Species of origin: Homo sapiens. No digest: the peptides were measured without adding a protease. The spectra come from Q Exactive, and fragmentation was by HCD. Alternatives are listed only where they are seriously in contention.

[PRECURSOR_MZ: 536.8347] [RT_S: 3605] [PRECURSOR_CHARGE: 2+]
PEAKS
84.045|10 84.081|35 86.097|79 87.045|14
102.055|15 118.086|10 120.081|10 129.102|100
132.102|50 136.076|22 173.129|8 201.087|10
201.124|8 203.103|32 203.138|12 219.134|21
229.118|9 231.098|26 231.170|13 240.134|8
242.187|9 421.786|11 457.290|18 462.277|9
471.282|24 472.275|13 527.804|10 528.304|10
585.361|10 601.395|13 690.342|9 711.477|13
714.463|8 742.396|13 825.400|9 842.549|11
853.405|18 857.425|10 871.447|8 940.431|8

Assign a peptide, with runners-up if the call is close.
TEKLLKEVL 99%

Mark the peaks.
  86.10 imm(L/I)
  132.10 y1
  84.08 imm(K-NH3)
  203.10 a2
  231.10 b2
  471.28 b8++
  102.06 imm(E)
  472.28 b4
  231.17 y2
  601.40 y5
  421.79 y7++
  585.36 b5
  84.05 imm(E-H2O)
  462.28 b8-H2O++

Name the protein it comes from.
Leukocyte receptor cluster member 8 (LENG8, Q96PV6), residues 313 to 321.